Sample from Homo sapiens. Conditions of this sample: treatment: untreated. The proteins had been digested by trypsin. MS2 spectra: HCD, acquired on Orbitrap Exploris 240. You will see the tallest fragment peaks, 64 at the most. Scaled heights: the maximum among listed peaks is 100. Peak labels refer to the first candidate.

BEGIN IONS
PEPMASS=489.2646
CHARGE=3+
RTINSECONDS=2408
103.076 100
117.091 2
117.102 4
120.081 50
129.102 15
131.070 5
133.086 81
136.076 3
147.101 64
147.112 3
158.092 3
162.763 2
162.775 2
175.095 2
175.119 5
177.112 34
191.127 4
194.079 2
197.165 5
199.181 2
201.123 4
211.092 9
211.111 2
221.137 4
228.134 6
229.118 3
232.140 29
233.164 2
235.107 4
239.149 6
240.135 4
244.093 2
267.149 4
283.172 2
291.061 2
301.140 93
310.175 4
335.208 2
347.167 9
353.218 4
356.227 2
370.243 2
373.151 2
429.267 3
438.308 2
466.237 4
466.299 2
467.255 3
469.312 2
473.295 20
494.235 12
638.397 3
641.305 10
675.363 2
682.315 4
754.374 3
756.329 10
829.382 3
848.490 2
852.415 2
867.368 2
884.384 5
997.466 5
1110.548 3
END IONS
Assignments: 175.119 = y1 +R, 232.140 = y2 +G, 347.167 = y3 +N(+0.98), 494.235 = y4 +F, 641.305 = y5 +F, 756.329 = y6 +D, 884.384 = y7 +Q, 997.466 = y8 +L, 1110.548 = y9 +L, 228.134 = b2 +VQ, 356.227 = b3 +K, 469.312 = b4 +L, 158.092 = y1-NH3, 867.368 = y7-NH3, 211.111 = b2-NH3, 370.243 = internal-QKL, 120.081 = immonium F
Match: VQKLLQDFFN(+0.98)GR
Match confidence: confident, 99%
Alternatives: none close
PTMs: deamidation on N10 | Elemental formula: C67H104N18O19 | Calculated mass: 1464.7725 Da | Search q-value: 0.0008 | From protein: Heat shock 70 kDa protein 1A (HSPA1A, P0DMV8) | Protein positions: 346-357 | Protein's organism: Homo sapiens | Measured neutral mass: 1464.772 Da